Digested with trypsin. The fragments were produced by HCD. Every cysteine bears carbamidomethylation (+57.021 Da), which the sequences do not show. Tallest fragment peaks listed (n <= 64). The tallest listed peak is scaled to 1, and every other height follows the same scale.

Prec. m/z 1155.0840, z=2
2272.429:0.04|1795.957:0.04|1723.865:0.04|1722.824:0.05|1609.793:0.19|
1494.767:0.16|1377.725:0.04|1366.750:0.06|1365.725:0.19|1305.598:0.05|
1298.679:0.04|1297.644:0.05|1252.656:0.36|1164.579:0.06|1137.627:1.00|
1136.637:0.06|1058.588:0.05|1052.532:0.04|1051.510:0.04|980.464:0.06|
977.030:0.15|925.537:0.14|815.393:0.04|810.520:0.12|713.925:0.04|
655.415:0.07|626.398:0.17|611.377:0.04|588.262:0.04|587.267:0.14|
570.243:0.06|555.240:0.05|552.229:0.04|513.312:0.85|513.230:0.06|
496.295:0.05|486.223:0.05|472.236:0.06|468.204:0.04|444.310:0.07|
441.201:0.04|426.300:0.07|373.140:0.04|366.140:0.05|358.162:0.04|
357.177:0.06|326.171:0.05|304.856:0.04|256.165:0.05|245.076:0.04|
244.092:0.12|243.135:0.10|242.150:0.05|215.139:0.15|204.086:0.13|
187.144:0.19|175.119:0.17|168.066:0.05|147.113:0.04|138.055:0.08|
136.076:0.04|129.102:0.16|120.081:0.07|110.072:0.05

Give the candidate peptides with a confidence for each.
TLENELDELDPDN[Deamidated]ALLPAGLR 0.99

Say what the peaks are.
175.12: y1+
513.31: y5+
626.40: y6+
810.52: y8+
925.54: y9+
1137.63: y11+
1252.66: y12+
1365.73: y13+
1494.77: y14+
1609.79: y15+
215.14: b2+
587.27: b5+
496.30: y5-NH3+
326.17: b3-H2O+
441.20: b4-NH3+
570.24: b5-NH3+
187.14: a2+
242.15: int AGL
243.14: int LE
244.09: int EN
245.08: int DE
357.18: int LEN
358.16: int ELD
486.22: int LENE

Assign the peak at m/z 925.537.
The m/z 925.537 peak is y9+, meaning the last 9 residues (NALLPAGLR), charge 1+.